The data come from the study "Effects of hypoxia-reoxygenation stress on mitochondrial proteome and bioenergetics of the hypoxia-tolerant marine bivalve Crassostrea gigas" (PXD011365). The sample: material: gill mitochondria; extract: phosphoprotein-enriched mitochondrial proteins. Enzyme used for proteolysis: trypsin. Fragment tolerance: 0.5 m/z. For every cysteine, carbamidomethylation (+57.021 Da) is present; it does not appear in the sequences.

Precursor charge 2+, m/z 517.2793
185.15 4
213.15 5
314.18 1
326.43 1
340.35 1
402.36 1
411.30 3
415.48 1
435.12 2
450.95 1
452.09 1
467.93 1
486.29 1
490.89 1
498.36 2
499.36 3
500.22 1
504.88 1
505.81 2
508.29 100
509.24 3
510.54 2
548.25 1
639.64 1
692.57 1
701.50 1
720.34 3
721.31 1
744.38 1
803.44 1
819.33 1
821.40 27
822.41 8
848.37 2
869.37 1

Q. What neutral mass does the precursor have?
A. That works out to 1032.544 Da: (m/z − 1.00728) × 2.

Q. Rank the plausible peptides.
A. VLTGDLGGSSK (99%)

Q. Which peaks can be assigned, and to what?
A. a2 = 185.15, b2 = 213.15, y9^2 = 411.30, y5 = 435.12, precursor-18^2 = 508.29, y8 = 720.34, y8+i = 721.31, y9 = 821.40, y9+i = 822.41